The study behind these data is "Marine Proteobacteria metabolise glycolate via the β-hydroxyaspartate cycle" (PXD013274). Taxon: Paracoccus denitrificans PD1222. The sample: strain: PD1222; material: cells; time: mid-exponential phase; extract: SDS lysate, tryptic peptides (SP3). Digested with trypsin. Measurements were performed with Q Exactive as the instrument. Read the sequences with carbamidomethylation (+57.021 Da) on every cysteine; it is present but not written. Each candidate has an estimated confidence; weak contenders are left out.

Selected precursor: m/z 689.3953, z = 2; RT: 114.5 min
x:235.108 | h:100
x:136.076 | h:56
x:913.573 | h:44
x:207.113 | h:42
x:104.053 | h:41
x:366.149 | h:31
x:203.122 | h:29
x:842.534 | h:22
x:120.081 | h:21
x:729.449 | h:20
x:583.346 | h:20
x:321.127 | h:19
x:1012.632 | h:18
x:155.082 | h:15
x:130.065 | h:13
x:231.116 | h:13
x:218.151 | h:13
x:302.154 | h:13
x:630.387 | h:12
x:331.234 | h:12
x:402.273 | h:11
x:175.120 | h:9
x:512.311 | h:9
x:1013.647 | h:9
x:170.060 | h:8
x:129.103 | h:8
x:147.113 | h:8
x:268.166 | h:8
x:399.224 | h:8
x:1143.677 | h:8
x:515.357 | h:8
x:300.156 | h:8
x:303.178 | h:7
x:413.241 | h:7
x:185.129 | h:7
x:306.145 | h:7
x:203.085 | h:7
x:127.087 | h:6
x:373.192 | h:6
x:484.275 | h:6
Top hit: YAMVALVDLAIAK 99%
Molecular formula: C64H108N14O17S
Error: +1.7 ppm
Share of listed intensity explained: 78%
Backbone bonds with an ion: 11 of 12
From protein: Transcriptional regulator, BadM/Rrf2 family (Pden_2958, A1B698)
Taxon: Paracoccus denitrificans
Matched peaks:
x:235.108 | h:100 | label:b2
x:136.076 | h:56 | label:immonium Y
x:913.573 | h:44 | label:y9
x:207.113 | h:42 | label:a2
x:104.053 | h:41 | label:immonium M
x:366.149 | h:31 | label:b3
x:203.122 | h:29 | label:internal-MV-CO
x:842.534 | h:22 | label:y8
x:120.081 | h:21 | label:unknown
x:729.449 | h:20 | label:y7
x:583.346 | h:20 | label:unknown
x:321.127 | h:19 | label:unknown
x:1012.632 | h:18 | label:y10
x:155.082 | h:15 | label:unknown
x:130.065 | h:13 | label:unknown
x:231.116 | h:13 | label:internal-MV
x:218.151 | h:13 | label:y2
x:302.154 | h:13 | label:internal-AMV
x:630.387 | h:12 | label:y6
x:331.234 | h:12 | label:y3
x:402.273 | h:11 | label:y4
x:175.120 | h:9 | label:unknown
x:512.311 | h:9 | label:unknown
x:1013.647 | h:9 | label:unknown
x:170.060 | h:8 | label:unknown
x:129.103 | h:8 | label:y1-H2O
x:147.113 | h:8 | label:y1
x:268.166 | h:8 | label:unknown
x:399.224 | h:8 | label:internal-ALVD
x:1143.677 | h:8 | label:y11
x:515.357 | h:8 | label:y5
x:300.156 | h:8 | label:internal-DLA
x:303.178 | h:7 | label:unknown
x:413.241 | h:7 | label:internal-DLAI
x:185.129 | h:7 | label:internal-AL
x:306.145 | h:7 | label:unknown
x:203.085 | h:7 | label:internal-AM
x:127.087 | h:6 | label:unknown
x:373.192 | h:6 | label:internal-AMVA
x:484.275 | h:6 | label:unknown